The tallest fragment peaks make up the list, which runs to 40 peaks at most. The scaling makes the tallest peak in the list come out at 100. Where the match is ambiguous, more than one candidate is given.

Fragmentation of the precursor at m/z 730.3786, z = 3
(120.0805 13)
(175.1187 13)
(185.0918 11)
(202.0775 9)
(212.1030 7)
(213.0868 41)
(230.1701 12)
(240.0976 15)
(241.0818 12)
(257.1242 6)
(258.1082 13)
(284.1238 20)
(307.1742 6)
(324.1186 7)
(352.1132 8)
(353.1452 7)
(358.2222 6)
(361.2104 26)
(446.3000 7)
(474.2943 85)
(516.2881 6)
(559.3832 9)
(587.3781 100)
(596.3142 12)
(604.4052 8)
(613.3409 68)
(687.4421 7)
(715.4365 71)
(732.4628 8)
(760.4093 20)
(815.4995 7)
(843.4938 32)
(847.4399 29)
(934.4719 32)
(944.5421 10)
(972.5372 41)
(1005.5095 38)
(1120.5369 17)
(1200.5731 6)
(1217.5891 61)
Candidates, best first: {"[+229.1629]-MLIQQEPDASSFPNGGIR": "near certain"}
Theoretical neutral mass: 2188.1149 Da; Cleavages seen: 14 of 17; Neutral mass: 2188.114 Da; Specificity: one end was not made by the enzyme
Annotated peaks: 175.1187 -> y1 | 516.2881 -> y5 | 613.3409 -> y6 | 307.1742 -> y6++ | 760.4093 -> y7 | 847.4399 -> y8 | 934.4719 -> y9 | 1005.5095 -> y10 | 1120.5369 -> y11 | 1217.5891 -> y12 | 361.2104 -> b1 | 474.2943 -> b2 | 587.3781 -> b3 | 715.4365 -> b4 | 843.4938 -> b5 | 972.5372 -> b6 | 596.3142 -> y6-NH3 | 1200.5731 -> y12-NH3 | 446.3000 -> a2 | 559.3832 -> a3 | 687.4421 -> a4 | 815.4995 -> a5 | 944.5421 -> a6 | 185.0918 -> int PD-CO | 212.1030 -> int PN | 213.0868 -> int PD | 240.0976 -> int QE-H2O | 257.1242 -> int QQ | 258.1082 -> int QE | 284.1238 -> int PDA | 120.0805 -> imm(F) | 230.1701 -> cleaved tag

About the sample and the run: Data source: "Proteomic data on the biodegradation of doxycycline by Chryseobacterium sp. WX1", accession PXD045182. The sample analysed here came from Chryseobacterium sp. P567. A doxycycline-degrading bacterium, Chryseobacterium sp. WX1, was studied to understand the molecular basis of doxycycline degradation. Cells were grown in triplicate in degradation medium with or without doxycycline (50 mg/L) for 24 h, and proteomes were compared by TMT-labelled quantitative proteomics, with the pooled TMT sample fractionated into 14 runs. Conditions of this sample: strain: WX1; material: cells; time: 24 h; medium: doxycycline degradation medium. The protein sample was treated with trypsin for digestion. Mass spectrometer Orbitrap Exploris 480, fragmentation HCD.